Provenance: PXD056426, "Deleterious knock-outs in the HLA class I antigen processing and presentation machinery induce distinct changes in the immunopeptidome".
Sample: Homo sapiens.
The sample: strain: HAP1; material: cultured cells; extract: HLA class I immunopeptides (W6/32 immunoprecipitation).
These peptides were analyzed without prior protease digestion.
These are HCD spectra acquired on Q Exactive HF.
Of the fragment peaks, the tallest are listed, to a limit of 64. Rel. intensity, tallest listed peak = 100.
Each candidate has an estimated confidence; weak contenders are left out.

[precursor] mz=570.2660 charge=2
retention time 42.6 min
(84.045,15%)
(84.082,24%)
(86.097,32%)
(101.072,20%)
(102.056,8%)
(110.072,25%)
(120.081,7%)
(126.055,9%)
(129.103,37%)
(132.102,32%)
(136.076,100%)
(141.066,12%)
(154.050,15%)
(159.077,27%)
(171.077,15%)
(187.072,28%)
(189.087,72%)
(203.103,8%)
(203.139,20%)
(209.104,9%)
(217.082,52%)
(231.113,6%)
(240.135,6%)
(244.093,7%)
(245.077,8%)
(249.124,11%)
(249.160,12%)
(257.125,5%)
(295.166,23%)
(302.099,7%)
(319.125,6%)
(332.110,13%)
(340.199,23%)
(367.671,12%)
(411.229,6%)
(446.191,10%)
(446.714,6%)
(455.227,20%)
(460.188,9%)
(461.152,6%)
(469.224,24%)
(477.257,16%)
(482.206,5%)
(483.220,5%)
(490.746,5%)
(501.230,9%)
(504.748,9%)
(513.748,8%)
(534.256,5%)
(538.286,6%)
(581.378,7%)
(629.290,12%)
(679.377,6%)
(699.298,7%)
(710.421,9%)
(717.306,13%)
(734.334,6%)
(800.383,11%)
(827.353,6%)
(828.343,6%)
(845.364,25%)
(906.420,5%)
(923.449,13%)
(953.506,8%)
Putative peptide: SEDEKQQYL
Reliability: confident
Theoretical neutral mass: 1138.5142 Da
Mass error: +2.8 ppm
Explained intensity: 51%
Bond coverage: 6 of 8
Source protein: Sister chromatid cohesion protein PDS5 homolog A (PDS5A, Q29RF7)
Residues: 59-67
Measured neutral mass: 1138.517 Da
Residues whose order the peaks leave open: S1-E2, K5-Q6
Peak identities:
y(1) 132.102
y(2) 295.166
y(5) 679.377
y(7) 923.449
b(2) 217.082
b(3) 332.110
b(4) 461.152
b(6) 717.306
b(7) 845.364
y(4)-NH3 534.256
y(7)-NH3 906.420
b(6)-H2O 699.298
b(7)-H2O 827.353
b(7)-NH3 828.343
a(2) 189.087
ED internal 245.077
QQ internal 257.125
DEKQ internal 501.230
imm. E-H2O 84.045
imm. K-NH3 84.082
imm. L/I 86.097
imm. Q 101.072
imm. E 102.056
imm. Y 136.076